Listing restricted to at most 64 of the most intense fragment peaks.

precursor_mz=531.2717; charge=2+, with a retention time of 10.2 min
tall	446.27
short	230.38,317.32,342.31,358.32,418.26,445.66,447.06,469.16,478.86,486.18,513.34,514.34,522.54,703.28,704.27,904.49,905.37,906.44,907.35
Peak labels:
b5: 703.28
y7: 704.27
First choice: (+229.16)-QGAGC(+57.02)PSR (90%)
Calculated monoisotopic mass: 1060.5287 Da
Error: +0.2 ppm
Cleavages seen: 2 of 7
From protein: Peroxidasin homolog (Pxdn, Q3UQ28)
Residues: 29-36
Species: Mus musculus
Measured neutral mass: 1060.529 Da
Stretches of unproven order: G2-C5, P6-R8

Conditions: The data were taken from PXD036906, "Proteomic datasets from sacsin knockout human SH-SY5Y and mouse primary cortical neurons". Organism(s): Mus musculus. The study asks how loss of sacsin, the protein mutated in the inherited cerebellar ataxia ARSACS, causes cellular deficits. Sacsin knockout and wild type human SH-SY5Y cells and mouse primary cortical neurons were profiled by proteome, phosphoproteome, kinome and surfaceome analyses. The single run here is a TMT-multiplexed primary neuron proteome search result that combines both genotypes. Peptides were produced with trypsin as the protease. Fragmentation by CID. Fragment tolerance: 0.5 m/z.